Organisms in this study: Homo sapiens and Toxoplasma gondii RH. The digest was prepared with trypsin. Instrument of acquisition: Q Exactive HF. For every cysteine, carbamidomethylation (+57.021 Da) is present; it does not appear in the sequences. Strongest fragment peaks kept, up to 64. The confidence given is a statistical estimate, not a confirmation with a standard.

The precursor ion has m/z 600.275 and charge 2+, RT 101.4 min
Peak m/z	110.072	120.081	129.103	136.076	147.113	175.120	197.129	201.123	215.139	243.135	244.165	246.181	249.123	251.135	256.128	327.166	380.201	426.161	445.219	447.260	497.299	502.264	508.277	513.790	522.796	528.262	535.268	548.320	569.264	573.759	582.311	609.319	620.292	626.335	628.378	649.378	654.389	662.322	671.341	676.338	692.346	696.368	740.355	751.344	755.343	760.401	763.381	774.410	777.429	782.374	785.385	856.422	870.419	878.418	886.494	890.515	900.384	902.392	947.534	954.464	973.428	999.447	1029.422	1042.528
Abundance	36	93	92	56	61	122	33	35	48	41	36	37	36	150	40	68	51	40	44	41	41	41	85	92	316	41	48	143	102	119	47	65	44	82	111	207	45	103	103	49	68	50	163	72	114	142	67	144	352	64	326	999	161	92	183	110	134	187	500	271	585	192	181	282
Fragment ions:
120.081,imm F
175.120,y1
535.268,y4-NH3
609.319,y5
740.355,y6
900.384,y7
1029.422,y8
Assignment: AVECMGFVMR
Confidence: fairly confident
Not ruled out: none close
PTMs: only the fixed ones
Elemental formula: C50H82N14O14S3
Source protein: Putative SWI2/SNF2 Brahma (BN1205_029060, V4ZHI4)
Organism: Toxoplasma gondii
Measured neutral mass: 1198.535 Da
Residues whose order the peaks leave open: A1-V2, G6-M9